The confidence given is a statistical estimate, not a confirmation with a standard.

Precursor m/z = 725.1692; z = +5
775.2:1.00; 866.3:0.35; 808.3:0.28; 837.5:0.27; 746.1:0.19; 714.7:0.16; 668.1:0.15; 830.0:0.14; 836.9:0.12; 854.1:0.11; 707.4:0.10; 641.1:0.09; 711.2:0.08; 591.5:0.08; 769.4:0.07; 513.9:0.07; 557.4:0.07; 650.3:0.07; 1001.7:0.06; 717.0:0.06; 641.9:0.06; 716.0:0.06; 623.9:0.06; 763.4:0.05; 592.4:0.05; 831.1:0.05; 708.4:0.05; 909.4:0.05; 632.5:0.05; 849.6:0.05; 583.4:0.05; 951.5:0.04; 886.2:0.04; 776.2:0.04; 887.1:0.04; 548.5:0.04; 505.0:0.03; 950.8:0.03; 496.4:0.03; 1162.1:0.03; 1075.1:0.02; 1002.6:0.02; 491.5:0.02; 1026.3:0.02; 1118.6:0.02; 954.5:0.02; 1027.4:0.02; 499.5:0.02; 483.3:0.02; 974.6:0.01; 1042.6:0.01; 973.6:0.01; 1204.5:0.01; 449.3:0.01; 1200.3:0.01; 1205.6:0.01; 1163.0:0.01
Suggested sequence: LNSHFPSNESSVSSFTEIGIHLNAYFLETSK[Label:2H(4)]R[Label:13C(6)]
Conf.: 90%
Modifications: a SILAC label on K31 and a heavy SILAC label on R32
Molecular formula: C155[13C]6H239[2H]4N43O52
Matched intensity: 57%
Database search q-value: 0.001
Organism: Homo sapiens
Order not fixed by the main ion series: L1-E9, S14-F15, T16-I18, G19-R32
Annotated peaks:
775.2,y_20+++
866.3,y_23+++
808.3,y_21+++
837.5,y_22+++
746.1,y_19+++
830.0,y_14++
711.2,y_18-H2O+++
513.9,b_9++
557.4,b_10++
650.3,b_12++
1001.7,y_17++
1162.1,y_20++
1026.3,b_9
1118.6,y_19++
1027.4,b_9 M+1

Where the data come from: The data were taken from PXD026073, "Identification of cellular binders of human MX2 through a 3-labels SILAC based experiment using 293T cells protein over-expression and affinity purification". Species of origin: Homo sapiens. Recorded for this sample: strain: 293T; material: cell lysate; extract: streptavidin affinity purification. The digestion used trypsin. MS instrument: LTQ Orbitrap Velos. Fragment tolerance: 0.5 m/z.